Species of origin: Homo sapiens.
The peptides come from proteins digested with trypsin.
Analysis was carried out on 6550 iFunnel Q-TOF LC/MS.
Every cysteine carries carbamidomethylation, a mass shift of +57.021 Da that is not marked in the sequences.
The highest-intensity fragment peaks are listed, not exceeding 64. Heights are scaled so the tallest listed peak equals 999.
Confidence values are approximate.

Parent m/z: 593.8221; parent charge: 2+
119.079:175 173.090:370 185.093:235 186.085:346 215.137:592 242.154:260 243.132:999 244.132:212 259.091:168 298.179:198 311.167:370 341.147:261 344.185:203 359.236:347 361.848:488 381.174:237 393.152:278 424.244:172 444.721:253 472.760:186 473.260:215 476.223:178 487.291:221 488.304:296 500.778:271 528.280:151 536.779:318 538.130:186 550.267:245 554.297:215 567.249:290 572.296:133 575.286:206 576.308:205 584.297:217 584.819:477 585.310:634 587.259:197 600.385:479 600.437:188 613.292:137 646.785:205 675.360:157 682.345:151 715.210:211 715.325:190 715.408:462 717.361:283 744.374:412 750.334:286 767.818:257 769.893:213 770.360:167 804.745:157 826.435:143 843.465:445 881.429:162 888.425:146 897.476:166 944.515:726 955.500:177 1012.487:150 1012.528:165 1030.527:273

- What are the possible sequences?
  IETQDIQALR
Posterior probability: 0.99

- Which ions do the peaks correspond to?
  a2 at 215.137 | b2 at 243.132 | b3 at 344.185 | y3 at 359.236 | y8^2+ at 472.760 | y8^2+ isotope at 473.260 | y4 at 487.291 | y9-18^2+ at 528.280 | precursor-18^2+ at 584.819 | precursor-17^2+ at 585.310 | b5 at 587.259 | y5 at 600.385 | b6-18 at 682.345 | y6 at 715.408 | y7-17 at 826.435 | y7 at 843.465 | b8-18 at 881.429 | y8 at 944.515 | b9 at 1012.528

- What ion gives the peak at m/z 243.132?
  The peak at m/z 243.132 is assigned to b2, which represents the first 2 residues (IE), charge 1+.

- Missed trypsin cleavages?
  There are none.

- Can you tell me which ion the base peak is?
  For m/z 243.132, the assignment is b2: the first 2 residues (IE), charge 1+.

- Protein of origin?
  NAD-dependent malic enzyme, mitochondrial (ME2, P23368), residues 58 to 67.